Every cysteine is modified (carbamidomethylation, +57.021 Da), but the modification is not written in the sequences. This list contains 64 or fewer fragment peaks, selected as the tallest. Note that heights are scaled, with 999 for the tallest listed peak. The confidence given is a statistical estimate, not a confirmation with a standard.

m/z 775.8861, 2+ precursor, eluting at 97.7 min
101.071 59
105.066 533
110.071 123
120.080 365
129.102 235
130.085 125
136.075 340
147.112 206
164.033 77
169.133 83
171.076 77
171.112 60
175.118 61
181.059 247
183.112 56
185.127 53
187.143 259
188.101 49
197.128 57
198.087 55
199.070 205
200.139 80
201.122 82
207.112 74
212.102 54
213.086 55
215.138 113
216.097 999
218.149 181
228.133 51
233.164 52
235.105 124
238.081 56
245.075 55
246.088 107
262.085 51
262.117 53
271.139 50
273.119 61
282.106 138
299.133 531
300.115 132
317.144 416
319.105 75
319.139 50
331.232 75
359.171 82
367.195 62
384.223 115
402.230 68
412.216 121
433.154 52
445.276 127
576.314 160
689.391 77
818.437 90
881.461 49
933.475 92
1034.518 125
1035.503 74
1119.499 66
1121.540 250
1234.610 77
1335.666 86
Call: SQTLSTDEIMNIAK
Reliability: 0.99
Could also be: -
PTMs: none; Elemental formula: C64H111N17O25S; Monoisotopic mass: 1549.7658 Da; Order taken from the database: S1-Q2
Fragment annotation: [(216.097, "b2"), (299.133, "b3-H2O"), (317.144, "b3"), (187.143, "internal TL-CO"), (1121.540, "y10"), (129.102, "y1-H2O"), (147.112, "y1"), (199.070, "b2-NH3"), (218.149, "y2"), (576.314, "y5"), (300.115, "b3-NH3"), (445.276, "y4"), (130.085, "y1-NH3"), (1034.518, "y9"), (412.216, "b4-H2O"), (215.138, "internal TL"), (246.088, "internal MN"), (933.475, "y8"), (818.437, "y7"), (1335.666, "y12"), (201.122, "y2-NH3"), (359.171, "internal IMN"), (200.139, "y2-H2O"), (689.391, "y6"), (1234.610, "y11"), (331.232, "y3"), (101.071, "imm Q"), (197.128, "internal TL-H2O"), (198.087, "b2-H2O"), (245.075, "internal DE"), (185.127, "internal IA"), (433.154, "internal STDE"), (228.133, "internal NI"), (188.101, "a2")]

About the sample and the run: The protease used was trypsin. Spectra from Q Exactive, fragmentation method HCD.